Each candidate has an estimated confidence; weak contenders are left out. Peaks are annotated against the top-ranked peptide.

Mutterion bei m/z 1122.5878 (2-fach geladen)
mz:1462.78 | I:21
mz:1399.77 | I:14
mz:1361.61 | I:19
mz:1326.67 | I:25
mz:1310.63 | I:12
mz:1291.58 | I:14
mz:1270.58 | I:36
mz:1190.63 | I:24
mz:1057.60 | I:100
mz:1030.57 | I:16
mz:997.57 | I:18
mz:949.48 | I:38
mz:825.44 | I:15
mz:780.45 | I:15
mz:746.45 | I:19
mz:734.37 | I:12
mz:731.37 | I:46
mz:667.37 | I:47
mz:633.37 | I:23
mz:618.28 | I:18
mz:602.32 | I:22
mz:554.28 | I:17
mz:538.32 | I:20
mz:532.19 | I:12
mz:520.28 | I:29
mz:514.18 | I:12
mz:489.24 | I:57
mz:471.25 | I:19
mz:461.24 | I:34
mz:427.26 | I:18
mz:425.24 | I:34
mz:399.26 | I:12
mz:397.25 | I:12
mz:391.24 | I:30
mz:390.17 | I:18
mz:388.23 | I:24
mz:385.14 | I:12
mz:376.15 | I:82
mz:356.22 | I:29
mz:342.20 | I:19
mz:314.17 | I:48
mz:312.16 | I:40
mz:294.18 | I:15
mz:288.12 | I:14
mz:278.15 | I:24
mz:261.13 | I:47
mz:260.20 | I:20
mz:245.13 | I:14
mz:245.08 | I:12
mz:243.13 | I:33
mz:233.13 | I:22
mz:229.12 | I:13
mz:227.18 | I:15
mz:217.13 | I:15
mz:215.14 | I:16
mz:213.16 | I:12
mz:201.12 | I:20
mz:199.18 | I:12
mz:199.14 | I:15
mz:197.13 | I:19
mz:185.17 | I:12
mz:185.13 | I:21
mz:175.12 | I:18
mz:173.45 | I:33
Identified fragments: {"y2 +LK": 260.20, "y12": 1399.77, "b2 +ED": 245.08, "b5 +TGE": 532.19, "b4-18": 385.14, "b5-18": 514.18}
Putative IDs:
#1 EDTGEVTLDSPKEDLLEILK | 60%
#2 another sequence or form | 40%

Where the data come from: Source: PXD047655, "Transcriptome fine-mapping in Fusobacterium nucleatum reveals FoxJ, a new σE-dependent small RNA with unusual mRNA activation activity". The sample was obtained from Fusobacterium nucleatum subsp. nucleatum ATCC 23726. Recorded for this sample: strain: ATCC 23726; material: cells; genome: NZ_CP028109.1. Enzyme: trypsin. Fragmentation: HCD; instrument: Orbitrap Fusion.